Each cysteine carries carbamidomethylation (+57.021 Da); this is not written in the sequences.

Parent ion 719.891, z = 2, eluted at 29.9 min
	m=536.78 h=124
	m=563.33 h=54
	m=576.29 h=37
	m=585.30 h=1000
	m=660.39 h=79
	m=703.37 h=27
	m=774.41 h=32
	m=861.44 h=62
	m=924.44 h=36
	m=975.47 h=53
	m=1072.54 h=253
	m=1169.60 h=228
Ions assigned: y6 = 703.37, y7 = 774.41, y8 = 861.44, y10 = 1072.54, y10^2+ = 536.78, y11 = 1169.60, y11^2+ = 585.30, y11-H2O^2+ = 576.29
Potential peptides: {"IGVPPNSANLTEAR": "90%"}
Formula: C61H103N19O21
Share of listed intensity explained: 89%
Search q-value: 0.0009
From protein: NADH dehydrogenase [ubiquinone] 1 alpha subcomplex subunit 6 (At3g12260, Q9LHI0)
Protein positions: 10-23
Taxon: Arabidopsis thaliana
Measured neutral mass: 1437.767 Da

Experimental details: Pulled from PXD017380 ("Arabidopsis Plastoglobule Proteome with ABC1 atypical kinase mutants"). The sample analysed here came from Arabidopsis thaliana. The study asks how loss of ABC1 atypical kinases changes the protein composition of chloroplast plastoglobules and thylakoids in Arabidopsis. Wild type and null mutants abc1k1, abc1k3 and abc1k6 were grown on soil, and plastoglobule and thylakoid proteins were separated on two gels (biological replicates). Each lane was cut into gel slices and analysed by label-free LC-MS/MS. Experimental condition: strain: Col-0; time: 2.5 weeks growth; medium: soil, 16 hour photoperiod. The peptides come from proteins digested with trypsin. Spectra were acquired on Q Exactive.